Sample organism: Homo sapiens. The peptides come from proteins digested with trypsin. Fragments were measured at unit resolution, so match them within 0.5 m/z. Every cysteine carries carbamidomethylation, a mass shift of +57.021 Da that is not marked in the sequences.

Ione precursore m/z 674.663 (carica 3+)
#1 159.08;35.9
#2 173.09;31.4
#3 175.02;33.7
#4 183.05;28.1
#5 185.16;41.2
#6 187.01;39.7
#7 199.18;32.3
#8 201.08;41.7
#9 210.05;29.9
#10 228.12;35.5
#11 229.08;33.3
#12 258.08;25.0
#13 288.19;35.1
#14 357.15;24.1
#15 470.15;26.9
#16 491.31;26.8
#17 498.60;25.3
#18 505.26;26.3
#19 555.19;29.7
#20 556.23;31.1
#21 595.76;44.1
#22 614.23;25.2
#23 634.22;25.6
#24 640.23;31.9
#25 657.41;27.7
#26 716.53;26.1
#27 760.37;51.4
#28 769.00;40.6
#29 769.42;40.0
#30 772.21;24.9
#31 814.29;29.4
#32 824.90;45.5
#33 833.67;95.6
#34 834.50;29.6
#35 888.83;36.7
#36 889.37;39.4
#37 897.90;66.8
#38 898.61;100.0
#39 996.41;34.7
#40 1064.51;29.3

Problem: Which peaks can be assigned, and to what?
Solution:
b3-18 210.05
b3 228.12
b4 357.15
y8^2+ 498.60
y4 505.26
y9^2+ 555.19
y14^3+ 556.23
b6 614.23
y5 634.22
y11^2+ 640.23
y13^2+ 769.00
y14^2+ 833.67
y15^2+ 897.90
y8 996.41

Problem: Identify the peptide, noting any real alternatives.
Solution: AGVEEQEGLLSFQEDRSK
P(correct): 0.99

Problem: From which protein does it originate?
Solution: Envoplakin (EVPL, Q92817), residues 1414 to 1431.